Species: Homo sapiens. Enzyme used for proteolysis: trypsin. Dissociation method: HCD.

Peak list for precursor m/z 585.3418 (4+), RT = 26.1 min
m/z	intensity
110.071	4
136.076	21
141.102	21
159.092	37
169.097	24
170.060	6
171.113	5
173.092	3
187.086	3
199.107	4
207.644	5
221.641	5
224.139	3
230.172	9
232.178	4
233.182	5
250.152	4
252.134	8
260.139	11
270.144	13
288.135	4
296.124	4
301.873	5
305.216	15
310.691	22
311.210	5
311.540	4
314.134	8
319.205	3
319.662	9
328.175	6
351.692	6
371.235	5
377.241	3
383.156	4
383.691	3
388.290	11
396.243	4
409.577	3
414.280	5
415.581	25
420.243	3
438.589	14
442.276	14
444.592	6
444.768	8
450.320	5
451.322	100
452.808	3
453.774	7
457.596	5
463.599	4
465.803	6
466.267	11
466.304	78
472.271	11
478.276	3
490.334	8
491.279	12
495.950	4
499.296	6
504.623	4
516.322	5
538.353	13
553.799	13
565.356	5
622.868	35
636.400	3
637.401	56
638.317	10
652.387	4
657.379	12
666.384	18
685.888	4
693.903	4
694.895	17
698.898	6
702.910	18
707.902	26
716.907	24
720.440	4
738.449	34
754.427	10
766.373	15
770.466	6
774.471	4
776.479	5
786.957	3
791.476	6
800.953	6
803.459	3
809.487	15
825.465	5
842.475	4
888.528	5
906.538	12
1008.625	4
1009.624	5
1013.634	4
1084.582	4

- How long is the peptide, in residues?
  13 residues long.

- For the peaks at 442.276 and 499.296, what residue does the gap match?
  Measured gap 57.020 versus residue mass 57.021: a match to glycine (G).

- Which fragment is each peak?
  451.32,y1
637.40,y2
319.21,y2++
738.45,y3
809.49,y4
906.54,y5
453.77,y5++
442.28,b1
221.64,b1++
499.30,b2
250.15,b2++
466.30,b3++
565.36,b5++
377.24,b5+++
622.87,b6++
415.58,b6+++
666.38,b7++
444.59,b7+++
716.91,b8++
478.28,b8+++
800.95,b10++
310.69,y2-NH3++
720.44,y3-H2O
791.48,y4-H2O
396.24,y4-H2O++
888.53,y5-H2O
444.77,y5-H2O++
657.38,b7-H2O++
707.90,b8-H2O++
842.48,b11-H2O++
414.28,a1
141.10,int(PA-CO)
169.10,int(PA)
171.11,int(PT-CO)
173.09,int(AT)
199.11,int(PT)
252.13,int(TPA-H2O)
260.14,int(TW-CO)
270.14,int(TPA)
288.14,int(TW)
296.12,int(PTD-H2O)
314.13,int(PTD)
490.33,int(GK(+304.21))
110.07,immonium H
159.09,immonium W
305.22,tag ion

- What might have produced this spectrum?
  (+304.21)-HGK(+304.21)PTDSTPATWK(+304.21)
ID confidence: confident

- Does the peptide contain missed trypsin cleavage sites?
  Zero missed sites.

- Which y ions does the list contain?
  y1, y2, y3, y4 and y5.

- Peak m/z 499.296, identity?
  The ion at m/z 499.296 is b2, corresponding to the first 2 residues (HG), charge 1+.